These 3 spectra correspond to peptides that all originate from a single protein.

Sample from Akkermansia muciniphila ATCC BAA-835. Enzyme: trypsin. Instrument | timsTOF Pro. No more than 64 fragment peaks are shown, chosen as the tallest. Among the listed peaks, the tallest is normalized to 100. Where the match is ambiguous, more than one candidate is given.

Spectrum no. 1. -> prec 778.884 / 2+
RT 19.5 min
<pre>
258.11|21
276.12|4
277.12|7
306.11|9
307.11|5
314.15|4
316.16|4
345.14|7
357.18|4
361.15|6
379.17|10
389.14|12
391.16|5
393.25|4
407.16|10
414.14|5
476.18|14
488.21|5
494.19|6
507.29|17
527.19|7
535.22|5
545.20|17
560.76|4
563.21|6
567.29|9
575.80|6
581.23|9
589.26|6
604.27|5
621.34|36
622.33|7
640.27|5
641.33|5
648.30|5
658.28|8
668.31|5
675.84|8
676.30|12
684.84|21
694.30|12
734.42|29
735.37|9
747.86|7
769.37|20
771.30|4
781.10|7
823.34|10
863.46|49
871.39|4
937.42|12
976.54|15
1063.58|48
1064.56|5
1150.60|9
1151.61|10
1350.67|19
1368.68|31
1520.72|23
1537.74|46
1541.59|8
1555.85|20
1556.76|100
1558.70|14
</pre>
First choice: STSMSSLELNNFVK
Match confidence: confident, 99%
Fragment assignments: 258.11 b3-18; 276.12 b3; 357.18 internal-ELN; 379.17 a4; 389.14 b4-18; 393.25 y3; 407.16 b4; 476.18 b5-18; 494.19 b5; 507.29 y4; 563.21 b6-18; 567.29 y10-17^2; 575.80 y10^2; 581.23 b6; 621.34 y5; 641.33 y11^2; 675.84 y12-18^2; 676.30 b7-18; 684.84 y12^2; 694.30 b7; 734.42 y6; 735.37 y13^2; 823.34 b8; 863.46 y7; 976.54 y8; 1063.58 y9; 1150.60 y10; 1350.67 y12-18; 1368.68 y12; 1556.76 parent

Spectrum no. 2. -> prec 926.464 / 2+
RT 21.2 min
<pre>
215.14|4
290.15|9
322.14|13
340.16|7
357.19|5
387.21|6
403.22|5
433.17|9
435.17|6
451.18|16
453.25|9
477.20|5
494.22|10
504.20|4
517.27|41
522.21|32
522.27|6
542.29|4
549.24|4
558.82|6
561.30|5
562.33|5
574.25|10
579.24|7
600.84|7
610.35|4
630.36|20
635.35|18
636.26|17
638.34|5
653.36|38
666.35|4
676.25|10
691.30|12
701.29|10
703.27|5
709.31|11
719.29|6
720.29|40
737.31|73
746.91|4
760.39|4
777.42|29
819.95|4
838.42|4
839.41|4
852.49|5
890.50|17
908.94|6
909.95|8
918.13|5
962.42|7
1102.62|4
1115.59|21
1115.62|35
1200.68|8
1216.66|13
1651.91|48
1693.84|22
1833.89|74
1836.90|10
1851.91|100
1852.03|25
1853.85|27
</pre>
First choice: SAYEANTPQLFLNIDR
Match confidence: confident, 99%
Fragment assignments: 290.15 y2; 322.14 b3; 433.17 b4-18; 451.18 b4; 494.22 a5; 504.20 b5-18; 517.27 y4; 522.21 b5; 630.36 y5; 636.26 b6; 709.31 a7; 719.29 b7-18; 720.29 b7-17; 737.31 b7; 760.39 y6-17; 777.42 y6; 838.42 y14-18^2; 890.50 y7; 962.42 b9; 1115.62 y9; 1216.66 y10; 1693.84 y14; 1851.91 parent

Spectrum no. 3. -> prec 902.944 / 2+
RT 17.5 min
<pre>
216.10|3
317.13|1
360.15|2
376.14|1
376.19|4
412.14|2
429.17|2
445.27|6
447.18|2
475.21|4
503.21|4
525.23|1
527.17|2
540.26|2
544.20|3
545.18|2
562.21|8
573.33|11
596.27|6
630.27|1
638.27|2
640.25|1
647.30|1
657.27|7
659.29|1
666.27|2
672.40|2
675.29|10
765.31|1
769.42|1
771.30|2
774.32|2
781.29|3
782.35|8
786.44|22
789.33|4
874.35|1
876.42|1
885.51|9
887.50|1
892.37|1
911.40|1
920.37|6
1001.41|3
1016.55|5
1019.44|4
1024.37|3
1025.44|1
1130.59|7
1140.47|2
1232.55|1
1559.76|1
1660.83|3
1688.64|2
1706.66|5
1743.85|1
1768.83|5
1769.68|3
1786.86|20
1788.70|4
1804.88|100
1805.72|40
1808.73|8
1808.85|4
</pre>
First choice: SGTNSDINMVNVQNALK
Match confidence: confident, 99%
Fragment assignments: 360.15 b4; 429.17 b5-18; 445.27 y4; 447.18 b5; 544.20 b6-18; 545.18 b6-17; 562.21 b6; 573.33 y5; 647.30 a7; 657.27 b7-18; 672.40 y6; 675.29 b7; 769.42 y7-17; 786.44 y7; 789.33 b8; 885.51 y8; 920.37 b9; 1016.55 y9; 1019.44 b10; 1130.59 y10; 1232.55 b12; 1559.76 y14; 1660.83 y15; 1804.88 parent
Probable second peptide in the scan: VC(+57.02)GWYDNEWGYSNR (2+), giving 317.13 b3; 376.19 y3; 503.21 b4; 596.27 y5; 781.29 b6; 782.35 y6; 911.40 y7; 1024.37 b8; 1025.44 y8; 1140.47 y9; 1706.66 y13

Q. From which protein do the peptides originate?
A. Transporter, hydrophobe/amphiphile efflux-1 (HAE1) family (Amuc_2030, B2UP69).

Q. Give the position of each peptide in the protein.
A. SGTNSDINMVNVQNALK (97-113), STSMSSLELNNFVK (145-158), SAYEANTPQLFLNIDR (711-726).

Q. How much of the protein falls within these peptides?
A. They cover 47 of 1035 residues (5%).